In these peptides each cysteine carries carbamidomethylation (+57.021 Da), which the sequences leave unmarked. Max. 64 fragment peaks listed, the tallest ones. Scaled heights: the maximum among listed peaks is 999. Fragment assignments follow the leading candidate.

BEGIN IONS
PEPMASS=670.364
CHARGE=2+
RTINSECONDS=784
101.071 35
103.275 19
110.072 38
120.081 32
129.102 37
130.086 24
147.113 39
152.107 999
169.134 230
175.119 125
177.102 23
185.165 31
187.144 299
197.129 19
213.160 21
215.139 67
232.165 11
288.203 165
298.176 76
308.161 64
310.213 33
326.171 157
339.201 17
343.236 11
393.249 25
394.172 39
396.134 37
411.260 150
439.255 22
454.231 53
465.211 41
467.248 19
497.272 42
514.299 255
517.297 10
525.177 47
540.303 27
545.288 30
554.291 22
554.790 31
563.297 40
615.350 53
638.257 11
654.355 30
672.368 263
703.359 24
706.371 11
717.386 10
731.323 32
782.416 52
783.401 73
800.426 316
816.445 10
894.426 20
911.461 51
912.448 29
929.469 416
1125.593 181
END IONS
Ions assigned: {"immonium Q": 101.071, "y1": 175.119, "a2": 187.144, "b2-H2O": 197.129, "b2": 215.139, "y2": 288.203, "LK(cr) internal": 310.213, "b5-NH3 2+": 326.171, "b3-H2O": 393.249, "b3": 411.260, "LK(cr)E internal": 439.255, "K(cr)EQ internal": 454.231, "y4-NH3": 497.272, "y4": 514.299, "b4": 540.303, "y9-H2O 2+": 554.291, "y9-NH3 2+": 554.790, "y9 2+": 563.297, "y5": 615.350, "y6-H2O": 654.355, "y6": 672.368, "y7-H2O": 782.416, "y7-NH3": 783.401, "y7": 800.426, "y8-H2O": 911.461, "y8-NH3": 912.448, "y8": 929.469, "y9": 1125.593}
Shortlist:
- TLK(cr)EQGTPEIR	confident, 99%
Molecular formula: C58H98N16O20; Intensity explained: 60%; Source protein: Deoxyribose-phosphate aldolase (deoC, Q8XB36); Precursor neutral mass: 1338.713 Da

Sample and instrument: Organism(s): Escherichia coli. Recorded for this sample: material: whole-cell protein; genotype: wild type; extract: crotonyl-lysine peptide enrichment. enzyme=trypsin. Mass spectrometer Q Exactive, fragmentation HCD.